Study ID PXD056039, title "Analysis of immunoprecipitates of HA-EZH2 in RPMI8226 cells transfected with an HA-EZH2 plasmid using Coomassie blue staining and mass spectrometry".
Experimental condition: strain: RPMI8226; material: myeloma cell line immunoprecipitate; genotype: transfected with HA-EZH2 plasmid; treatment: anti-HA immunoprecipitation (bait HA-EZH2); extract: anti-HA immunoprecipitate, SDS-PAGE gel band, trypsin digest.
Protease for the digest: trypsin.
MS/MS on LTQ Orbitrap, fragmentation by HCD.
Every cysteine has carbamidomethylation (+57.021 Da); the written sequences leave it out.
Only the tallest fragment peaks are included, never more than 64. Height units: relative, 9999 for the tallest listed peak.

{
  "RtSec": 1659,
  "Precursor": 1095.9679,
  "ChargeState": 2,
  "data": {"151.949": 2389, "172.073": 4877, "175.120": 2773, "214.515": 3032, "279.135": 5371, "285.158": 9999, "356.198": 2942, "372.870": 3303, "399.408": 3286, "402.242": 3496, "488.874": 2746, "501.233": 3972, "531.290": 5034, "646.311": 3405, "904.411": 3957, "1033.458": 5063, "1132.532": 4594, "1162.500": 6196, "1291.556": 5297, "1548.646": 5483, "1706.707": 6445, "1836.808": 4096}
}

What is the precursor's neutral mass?
Subtract 1.00728 from the m/z and multiply the result by 2: 2189.921 Da.

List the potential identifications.
#1 NGLAEGTEQEEEEEDEQVR - near certain, 99%

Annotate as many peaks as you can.
285.158: b(3)
1706.707: y(14)
1162.500: y(9)
1548.646: y(12)
1291.556: y(10)
1033.458: y(8)
531.290: y(4)
172.073: b(2)
904.411: y(7)
402.242: y(3)
646.311: y(5)
356.198: b(4)
175.120: y(1)

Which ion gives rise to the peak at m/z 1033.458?
m/z 1033.458, ion y(8), the last 8 residues (EEEDEQVR), charge 1+.